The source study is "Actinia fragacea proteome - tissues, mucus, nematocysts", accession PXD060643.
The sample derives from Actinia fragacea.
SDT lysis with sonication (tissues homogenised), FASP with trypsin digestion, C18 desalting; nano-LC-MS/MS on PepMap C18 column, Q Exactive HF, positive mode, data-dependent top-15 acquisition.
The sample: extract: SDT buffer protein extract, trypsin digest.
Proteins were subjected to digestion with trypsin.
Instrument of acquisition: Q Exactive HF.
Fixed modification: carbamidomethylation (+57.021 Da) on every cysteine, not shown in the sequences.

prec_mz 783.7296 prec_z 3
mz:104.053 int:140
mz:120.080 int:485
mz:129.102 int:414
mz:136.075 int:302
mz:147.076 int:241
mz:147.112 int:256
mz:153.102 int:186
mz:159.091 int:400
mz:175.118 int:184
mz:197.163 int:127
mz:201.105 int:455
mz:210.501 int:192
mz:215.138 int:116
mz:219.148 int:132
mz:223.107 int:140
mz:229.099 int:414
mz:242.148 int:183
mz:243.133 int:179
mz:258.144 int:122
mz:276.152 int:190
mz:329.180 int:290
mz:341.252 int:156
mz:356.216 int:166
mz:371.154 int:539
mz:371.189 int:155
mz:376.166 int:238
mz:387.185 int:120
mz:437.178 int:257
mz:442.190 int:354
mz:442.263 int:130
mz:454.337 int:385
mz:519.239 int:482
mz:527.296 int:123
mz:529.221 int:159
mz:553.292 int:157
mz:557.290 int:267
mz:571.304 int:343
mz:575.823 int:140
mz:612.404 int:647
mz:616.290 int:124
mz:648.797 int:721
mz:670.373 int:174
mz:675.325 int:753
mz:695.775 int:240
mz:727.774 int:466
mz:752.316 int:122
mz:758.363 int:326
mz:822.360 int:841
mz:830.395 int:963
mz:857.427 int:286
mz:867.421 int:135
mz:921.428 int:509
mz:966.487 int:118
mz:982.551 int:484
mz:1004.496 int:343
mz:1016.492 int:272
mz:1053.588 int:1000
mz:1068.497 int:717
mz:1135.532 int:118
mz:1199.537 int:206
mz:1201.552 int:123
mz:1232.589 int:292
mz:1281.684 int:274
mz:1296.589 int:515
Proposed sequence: KVIISAPSADAPMFVM[Oxidation]GVNEEK
Match probability: 99%
Modifications: oxidation on M16
Formula: C103H169N25O33S2
Theoretical neutral mass: 2348.1756 Da
Error: -3.7 ppm
Share of listed intensity explained: 65%
Cleavages seen: 13 of 21
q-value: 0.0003
Source protein: Glyceraldehyde-3-phosphate dehydrogenase (LOC116300146, A0A6P8I9T7)
Measured neutral mass: 2348.167 Da
Identified fragments: 104.05 imm(M) | 120.08 imm(F) | 129.10 y1-H2O | 147.11 y1 | 201.11 int. PM-CO | 229.10 int. PM | 258.14 y2-H2O | 276.15 y2 | 341.25 b3 | 371.15 int. PSAD | 376.17 int. PMF | 387.19 y3-H2O | 442.19 int. PSADA | 454.34 b4 | 519.24 y4 | 527.30 b11²⁺ | 575.82 b12²⁺ | 612.40 b6 | 648.80 y11²⁺ | 675.33 y6 | 758.36 y7-CH4SO | 822.36 y7 | 857.43 b17-H2O²⁺ | 921.43 y8 | 982.55 b10 | 1004.50 y9-CH4SO | 1053.59 b11 | 1068.50 y9 | 1135.53 y10-CH4SO | 1199.54 y10 | 1232.59 y11-CH4SO | 1281.68 b13 | 1296.59 y11